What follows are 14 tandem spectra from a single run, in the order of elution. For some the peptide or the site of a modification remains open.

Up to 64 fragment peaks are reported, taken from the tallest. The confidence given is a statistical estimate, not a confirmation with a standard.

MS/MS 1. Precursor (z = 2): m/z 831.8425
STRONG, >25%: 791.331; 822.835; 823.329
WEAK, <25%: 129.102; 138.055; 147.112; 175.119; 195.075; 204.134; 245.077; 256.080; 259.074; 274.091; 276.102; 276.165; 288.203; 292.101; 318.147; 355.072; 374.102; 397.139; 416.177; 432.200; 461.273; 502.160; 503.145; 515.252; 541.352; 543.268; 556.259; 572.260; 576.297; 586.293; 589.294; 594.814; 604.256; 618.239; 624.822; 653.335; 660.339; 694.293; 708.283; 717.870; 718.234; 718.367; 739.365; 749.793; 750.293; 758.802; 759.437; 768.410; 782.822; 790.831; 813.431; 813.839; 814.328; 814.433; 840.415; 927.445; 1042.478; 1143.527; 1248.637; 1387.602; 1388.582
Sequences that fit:
* QM(+15.99)DETDSTYDK(+57.02)EK, 60%
* QM(+15.99)DETDSTYDKE(+57.02)K, 15%
Assigned peaks (best match):
- y1-H2O, 129.102
- y1, 147.112
- int(DE), 245.077
- b2-NH3, 259.074
- b2, 276.102
- b3-NH3, 374.102
- y3, 461.273
- b4-H2O, 502.160
- b4-NH3, 503.145
- y9++, 572.260
- y4, 576.297
- y11++, 694.293
- b6-H2O, 718.234
- y5, 739.365
- b12-H2O++, 749.793
- b12-H2O++ isotope, 750.293
- b12++, 758.802
- precursor-H2O++, 822.835
- precursor-NH3++, 823.329
- y6, 840.415
- y7, 927.445
- y8, 1042.478
- y9, 1143.527
- y11, 1387.602

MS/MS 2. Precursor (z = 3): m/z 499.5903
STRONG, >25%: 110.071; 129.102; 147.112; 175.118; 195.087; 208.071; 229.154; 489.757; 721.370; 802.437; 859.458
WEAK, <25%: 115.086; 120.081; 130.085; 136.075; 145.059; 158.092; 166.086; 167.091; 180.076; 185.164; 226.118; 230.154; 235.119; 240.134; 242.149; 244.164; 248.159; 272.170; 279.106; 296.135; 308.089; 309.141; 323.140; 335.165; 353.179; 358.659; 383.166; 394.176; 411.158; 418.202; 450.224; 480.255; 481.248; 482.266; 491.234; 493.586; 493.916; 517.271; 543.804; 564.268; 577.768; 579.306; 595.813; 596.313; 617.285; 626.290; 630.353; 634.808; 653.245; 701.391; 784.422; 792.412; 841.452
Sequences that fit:
* GSEHPHAAQKPQPL, 65%
Assigned peaks:
- imm H, 110.071
- b2, 145.059
- y2, 229.154
- b6++, 323.140
- b7++, 358.659
- a4, 383.166
- b8++, 394.176
- b4, 411.158
- int(QKPQ), 482.266
- precursor-H2O+++, 493.586
- precursor-NH3+++, 493.916
- y10++, 543.804
- b12-NH3++, 626.290
- b12++, 634.808

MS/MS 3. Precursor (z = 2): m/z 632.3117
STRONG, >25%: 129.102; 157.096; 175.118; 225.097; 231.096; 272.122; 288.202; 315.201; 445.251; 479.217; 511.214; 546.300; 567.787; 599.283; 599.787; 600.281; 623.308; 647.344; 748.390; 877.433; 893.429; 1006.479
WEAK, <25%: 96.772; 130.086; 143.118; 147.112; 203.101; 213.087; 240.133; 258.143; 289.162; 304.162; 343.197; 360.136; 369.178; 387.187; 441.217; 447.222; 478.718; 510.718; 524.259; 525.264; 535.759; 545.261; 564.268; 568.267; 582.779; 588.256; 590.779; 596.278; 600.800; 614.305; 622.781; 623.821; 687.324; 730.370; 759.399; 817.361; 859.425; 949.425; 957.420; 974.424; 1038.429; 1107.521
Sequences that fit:
* VDGVYDK(+57.02)DPAK, 50%
* VDGVYD(+57.02)KDPAK, 10%
* VDGVYDKD(+57.02)PAK, 10%
Assigned peaks (best match):
- y1-H2O, 129.102
- y1-NH3, 130.086
- y1, 147.112
- b3, 272.122
- y3, 315.201
- y7++, 447.222
- y9++, 525.264
- y10++, 582.779
- precursor-H2O++, 623.308
- y6, 730.370
- b7-NH3, 817.361
- y7, 893.429
- b8, 949.425

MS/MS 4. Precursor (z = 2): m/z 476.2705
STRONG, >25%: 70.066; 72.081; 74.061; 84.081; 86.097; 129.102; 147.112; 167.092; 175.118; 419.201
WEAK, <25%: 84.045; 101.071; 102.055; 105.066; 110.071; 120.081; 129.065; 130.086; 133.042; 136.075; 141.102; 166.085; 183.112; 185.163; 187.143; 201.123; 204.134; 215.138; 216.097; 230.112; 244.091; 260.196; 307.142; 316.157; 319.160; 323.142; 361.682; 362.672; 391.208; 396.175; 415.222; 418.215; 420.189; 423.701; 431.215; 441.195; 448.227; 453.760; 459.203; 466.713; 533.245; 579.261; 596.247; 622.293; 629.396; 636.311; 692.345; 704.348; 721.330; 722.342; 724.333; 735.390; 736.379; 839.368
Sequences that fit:
* (+57.02)-HQGAGAILK, 35%
* H(+57.02)QGAGAILK, 25%
Assigned peaks (best match):
- imm Q-NH3, 84.045
- imm K-NH3, 84.081
- imm L/I, 86.097
- imm Q, 101.071
- imm H, 110.071
- y1-H2O, 129.102
- y1-NH3, 130.086
- y1, 147.112
- a1, 167.092
- y2, 260.196
- b2, 323.142
- b6, 579.261
- y7, 629.396
- b7, 692.345

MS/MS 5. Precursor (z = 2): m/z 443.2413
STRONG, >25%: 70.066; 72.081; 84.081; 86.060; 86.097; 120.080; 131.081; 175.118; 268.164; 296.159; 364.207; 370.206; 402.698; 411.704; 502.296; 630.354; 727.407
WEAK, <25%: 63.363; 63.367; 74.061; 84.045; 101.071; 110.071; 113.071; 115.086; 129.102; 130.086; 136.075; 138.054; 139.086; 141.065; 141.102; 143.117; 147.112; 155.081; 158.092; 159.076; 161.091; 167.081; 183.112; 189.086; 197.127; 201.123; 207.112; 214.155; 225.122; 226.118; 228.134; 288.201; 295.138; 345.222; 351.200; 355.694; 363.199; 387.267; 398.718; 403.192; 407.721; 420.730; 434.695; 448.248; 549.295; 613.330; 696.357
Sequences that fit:
* (+57.02)-TPQDVLR, 90%
PTMs: carbamidomethylation on the N-terminus
Chemical formula: C37H64N12O13
Calculated mass: 884.4716 Da
Cleavages seen: 6 of 6
Assigned peaks:
- imm P, 70.066
- imm V, 72.081
- imm T, 74.061
- imm Q-NH3, 84.045
- imm L/I, 86.097
- imm Q, 101.071
- a1, 131.081
- y1-NH3, 158.092
- b1, 159.076
- y1, 175.118
- int(PQ), 226.118
- a2, 228.134
- y2, 288.201
- y6-NH3++, 355.694
- y6++, 364.207
- y3, 387.267
- y4, 502.296
- y5-NH3, 613.330
- y5, 630.354
- y6, 727.407

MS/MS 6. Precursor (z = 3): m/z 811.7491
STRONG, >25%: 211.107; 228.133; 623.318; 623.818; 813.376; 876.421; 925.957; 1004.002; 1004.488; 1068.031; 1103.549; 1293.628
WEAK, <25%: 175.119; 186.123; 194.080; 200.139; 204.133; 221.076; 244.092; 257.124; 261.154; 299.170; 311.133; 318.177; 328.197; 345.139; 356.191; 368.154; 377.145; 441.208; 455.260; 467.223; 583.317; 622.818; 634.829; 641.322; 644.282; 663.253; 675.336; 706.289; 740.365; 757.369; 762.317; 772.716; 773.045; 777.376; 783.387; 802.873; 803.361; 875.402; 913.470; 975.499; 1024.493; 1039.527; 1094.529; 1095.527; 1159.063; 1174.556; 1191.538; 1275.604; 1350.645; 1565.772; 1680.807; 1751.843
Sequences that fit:
* VQAGAGVVADSK(+57.02)PTAEYQETLNK, 75%
Assigned peaks:
- a2, 200.139
- b2-NH3, 211.107
- b2, 228.133
- int(QAG), 257.124
- y2, 261.154
- b3, 299.170
- a4, 328.197
- b4, 356.191
- int(K(+57.02)PTA), 455.260
- b6-NH3, 467.223
- b7, 583.317
- y13++, 783.387
- y15++, 876.421
- y16++, 925.957
- y17++, 975.499
- y18++, 1004.002
- y8, 1024.493
- y19++, 1039.527
- y20++, 1068.031
- y9, 1095.527
- y21++, 1103.549
- y22-NH3++, 1159.063
- y11-H2O, 1275.604
- y11, 1293.628
- y13, 1565.772
- y14, 1680.807
- y15, 1751.843

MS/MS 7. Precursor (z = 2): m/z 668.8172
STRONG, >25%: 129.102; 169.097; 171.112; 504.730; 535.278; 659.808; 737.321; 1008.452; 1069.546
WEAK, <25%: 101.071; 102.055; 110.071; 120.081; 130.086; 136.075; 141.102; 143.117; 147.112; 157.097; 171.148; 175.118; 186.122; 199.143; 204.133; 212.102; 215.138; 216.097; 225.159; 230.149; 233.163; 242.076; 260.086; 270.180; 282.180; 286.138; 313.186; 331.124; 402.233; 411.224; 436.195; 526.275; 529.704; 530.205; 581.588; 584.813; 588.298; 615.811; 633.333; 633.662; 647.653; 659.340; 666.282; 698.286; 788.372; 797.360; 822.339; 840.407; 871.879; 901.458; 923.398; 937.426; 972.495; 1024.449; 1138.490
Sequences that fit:
* VVNTWADM(+31.99)VNR, 85%
PTMs: dioxidation on M8
Chemical formula: C56H89N17O19S
Calculated mass: 1335.6241 Da
Cleavages seen: 6 of 10
Assigned peaks:
- a2, 171.148
- y1, 175.118
- b2, 199.143
- b3, 313.186
- precursor-H2O++, 659.808
- y5, 666.282
- y6, 737.321
- y7, 923.398
- y8, 1024.449
- y9, 1138.490

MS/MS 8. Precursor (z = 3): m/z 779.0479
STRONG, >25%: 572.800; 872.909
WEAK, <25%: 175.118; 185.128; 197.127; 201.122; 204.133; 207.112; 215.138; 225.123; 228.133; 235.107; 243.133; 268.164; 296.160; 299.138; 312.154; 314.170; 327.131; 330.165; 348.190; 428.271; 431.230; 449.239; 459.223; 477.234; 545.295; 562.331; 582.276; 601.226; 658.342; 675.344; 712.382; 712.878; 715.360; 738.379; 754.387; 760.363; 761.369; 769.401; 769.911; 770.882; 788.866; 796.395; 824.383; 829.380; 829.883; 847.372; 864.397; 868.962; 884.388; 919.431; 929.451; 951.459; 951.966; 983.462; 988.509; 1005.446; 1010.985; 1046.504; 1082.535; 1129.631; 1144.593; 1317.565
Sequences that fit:
* ELAYLPAGEMDPHGVPNDRPR at M+1, 99%
PTMs: none
Chemical formula: C101H156N30O32S
Calculated mass: 2333.1223 Da
Cleavages seen: 10 of 20
Assigned peaks:
- y1, 175.118
- int(LA), 185.128
- int(VP), 197.127
- int(AY-CO), 207.112
- a2, 215.138
- b2-H2O, 225.123
- int(AY), 235.107
- b2, 243.133
- b3-H2O, 296.160
- b3, 314.170
- int(PND), 327.131
- int(LAY), 348.190
- y3, 428.271
- a4, 449.239
- b4-H2O, 459.223
- b4, 477.234
- y10++, 572.800
- int(PAGEMD), 601.226
- y6, 754.387
- y14++, 788.866
- y15++, 824.383
- y16-NH3++, 864.397
- y16++, 872.909
- y17++, 929.451
- y18++, 1010.985
- y19++, 1046.504
- y10, 1144.593

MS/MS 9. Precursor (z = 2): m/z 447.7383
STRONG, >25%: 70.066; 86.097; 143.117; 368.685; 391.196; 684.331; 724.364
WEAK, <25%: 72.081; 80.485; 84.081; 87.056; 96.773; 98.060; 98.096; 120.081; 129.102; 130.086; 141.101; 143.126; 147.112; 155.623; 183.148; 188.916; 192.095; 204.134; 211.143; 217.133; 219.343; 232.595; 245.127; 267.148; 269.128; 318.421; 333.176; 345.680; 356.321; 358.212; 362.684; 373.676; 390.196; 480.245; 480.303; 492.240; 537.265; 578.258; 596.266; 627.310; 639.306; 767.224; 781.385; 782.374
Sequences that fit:
* LPFFGE(+57.02)K, 75%
Assigned peaks:
- imm P, 70.066
- imm K-NH3, 84.081
- imm L/I, 86.097
- imm F, 120.081
- y1-H2O, 129.102
- y1-NH3, 130.086
- y1, 147.112
- a2, 183.148
- b2, 211.143
- int(PF-CO), 217.133
- int(PF), 245.127
- y2, 333.176
- b3, 358.212
- y3, 390.196
- y6++, 391.196
- y4, 537.265
- y5, 684.331
- y6, 781.385

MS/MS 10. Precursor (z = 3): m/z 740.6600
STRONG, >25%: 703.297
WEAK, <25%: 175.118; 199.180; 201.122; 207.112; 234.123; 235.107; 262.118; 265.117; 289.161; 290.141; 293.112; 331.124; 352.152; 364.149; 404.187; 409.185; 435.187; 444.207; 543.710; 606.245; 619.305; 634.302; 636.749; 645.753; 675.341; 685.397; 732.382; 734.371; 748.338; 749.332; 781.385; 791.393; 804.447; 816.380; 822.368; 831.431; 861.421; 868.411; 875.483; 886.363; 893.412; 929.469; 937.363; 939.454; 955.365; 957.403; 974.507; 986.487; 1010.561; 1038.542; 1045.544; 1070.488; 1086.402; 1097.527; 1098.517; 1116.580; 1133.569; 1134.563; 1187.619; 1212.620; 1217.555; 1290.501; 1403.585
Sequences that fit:
* AGESHEDQTMFGLIPSDDGGR at M+1, 99%
PTMs: none
Chemical formula: C91H139N27O36S
Calculated mass: 2217.9597 Da
Cleavages seen: 10 of 20
Assigned peaks:
- y1, 175.118
- y3, 289.161
- y7++, 352.152
- y4, 404.187
- b10++, 543.710
- y6, 606.245
- b12-H2O++, 636.749
- b12++, 645.753
- y7, 703.297
- y8, 816.380
- y9, 929.469
- b9-H2O, 937.363
- b9, 955.365
- y10, 986.487
- b10, 1086.402
- b12, 1290.501
- b13, 1403.585

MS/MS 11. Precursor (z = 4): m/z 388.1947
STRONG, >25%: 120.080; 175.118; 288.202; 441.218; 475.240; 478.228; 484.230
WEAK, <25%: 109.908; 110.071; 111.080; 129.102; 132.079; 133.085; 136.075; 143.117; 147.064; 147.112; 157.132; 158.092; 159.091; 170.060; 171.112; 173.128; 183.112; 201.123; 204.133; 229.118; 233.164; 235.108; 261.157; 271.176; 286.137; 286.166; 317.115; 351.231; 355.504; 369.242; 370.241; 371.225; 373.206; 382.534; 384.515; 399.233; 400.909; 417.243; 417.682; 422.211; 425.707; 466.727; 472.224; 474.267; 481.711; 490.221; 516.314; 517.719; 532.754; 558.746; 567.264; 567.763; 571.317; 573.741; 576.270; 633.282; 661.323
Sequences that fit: not identified

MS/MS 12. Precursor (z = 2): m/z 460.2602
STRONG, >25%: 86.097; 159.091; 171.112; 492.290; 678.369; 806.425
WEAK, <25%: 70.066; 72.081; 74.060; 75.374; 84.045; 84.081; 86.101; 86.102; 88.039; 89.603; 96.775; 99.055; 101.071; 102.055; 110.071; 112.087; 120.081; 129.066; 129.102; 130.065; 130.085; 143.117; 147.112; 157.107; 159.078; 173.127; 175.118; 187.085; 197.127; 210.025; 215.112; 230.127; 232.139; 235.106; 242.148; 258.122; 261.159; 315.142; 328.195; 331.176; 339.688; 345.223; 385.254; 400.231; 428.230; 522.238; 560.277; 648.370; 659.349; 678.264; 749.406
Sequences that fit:
* LGAWFLGR, 99%
PTMs: none
Chemical formula: C45H66N12O9
Calculated mass: 918.5076 Da
Cleavages seen: 7 of 7
Assigned peaks:
- imm L/I, 86.097
- int(GA-CO), 101.071
- imm R-NH3, 112.087
- imm F, 120.081
- int(GA), 129.066
- a2, 143.117
- y1-H2O, 157.107
- imm W, 159.091
- b2, 171.112
- y1, 175.118
- y2-NH3, 215.112
- int(AW-CO), 230.127
- y2, 232.139
- b3, 242.148
- int(AW), 258.122
- int(FL), 261.159
- int(GAW), 315.142
- y3-NH3, 328.195
- y5-NH3++, 331.176
- y5++, 339.688
- y3, 345.223
- a4, 400.231
- b4, 428.230
- y4, 492.290
- y5, 678.369
- y6, 749.406
- y7, 806.425

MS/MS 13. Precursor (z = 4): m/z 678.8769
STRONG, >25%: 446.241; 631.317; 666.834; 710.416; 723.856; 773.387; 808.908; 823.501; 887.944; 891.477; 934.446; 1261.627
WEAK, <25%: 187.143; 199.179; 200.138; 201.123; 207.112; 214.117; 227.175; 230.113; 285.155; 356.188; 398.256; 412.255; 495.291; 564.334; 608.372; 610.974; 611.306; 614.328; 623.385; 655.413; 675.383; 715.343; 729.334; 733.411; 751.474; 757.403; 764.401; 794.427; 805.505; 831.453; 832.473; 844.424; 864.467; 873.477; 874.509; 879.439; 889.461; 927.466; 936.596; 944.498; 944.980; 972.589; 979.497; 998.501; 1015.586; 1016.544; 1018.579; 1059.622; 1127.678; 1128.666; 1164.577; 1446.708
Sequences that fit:
* SLKPGGLGLISAAVNAPNADHIYLYR at M+2, 99%
PTMs: none
Chemical formula: C123H196N34O35
Calculated mass: 2709.4602 Da
Cleavages seen: 14 of 25
Assigned peaks:
- int(LI-CO), 199.179
- b2, 201.123
- int(VN), 214.117
- int(LI), 227.175
- int(SAA), 230.113
- int(AVN), 285.155
- int(AAVN), 356.188
- b9++, 412.255
- int(PGGLGL), 495.291
- y4, 614.328
- y10++, 631.317
- y11++, 666.834
- b8, 710.416
- y12-NH3++, 715.343
- y12++, 723.856
- y13++, 773.387
- y14++, 808.908
- b9, 823.501
- y15++, 844.424
- y6, 864.467
- y16-NH3++, 879.439
- y16++, 887.944
- y7, 979.497
- y9, 1164.577
- y10, 1261.627
- y12, 1446.708

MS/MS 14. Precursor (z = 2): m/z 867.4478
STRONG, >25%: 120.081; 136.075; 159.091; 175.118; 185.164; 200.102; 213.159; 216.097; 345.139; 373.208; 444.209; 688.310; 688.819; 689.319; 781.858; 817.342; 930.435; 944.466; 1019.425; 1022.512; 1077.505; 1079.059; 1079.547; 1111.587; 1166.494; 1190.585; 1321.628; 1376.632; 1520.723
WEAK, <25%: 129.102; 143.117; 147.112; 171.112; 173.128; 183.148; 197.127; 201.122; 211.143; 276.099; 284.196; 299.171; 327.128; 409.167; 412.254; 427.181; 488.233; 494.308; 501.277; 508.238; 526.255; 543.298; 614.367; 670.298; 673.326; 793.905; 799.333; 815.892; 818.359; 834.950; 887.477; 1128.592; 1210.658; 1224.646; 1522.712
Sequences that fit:
* IVAQMLFLEAEDPEK at M+1, 60%
* LVAQMLFLEAEDPEK at M+1, 35%
Assigned peaks (best match):
- imm F, 120.081
- y1-H2O, 129.102
- y1, 147.112
- a2, 185.164
- b2, 213.159
- b3, 284.196
- int(VAQ), 299.171
- y3, 373.208
- b4, 412.254
- y4, 488.233
- b5, 543.298
- y6-H2O, 670.298
- y6, 688.310
- y6 isotope, 689.319
- y8, 930.435
- y9, 1077.505
- y10, 1190.585
- y11, 1321.628
- y13, 1520.723

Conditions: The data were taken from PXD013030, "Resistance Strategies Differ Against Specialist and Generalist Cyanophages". Experimental condition: organism: Synechococcus; treatment: cyanophage infection. For digestion, trypsin was used. Setup: Q Exactive, HCD.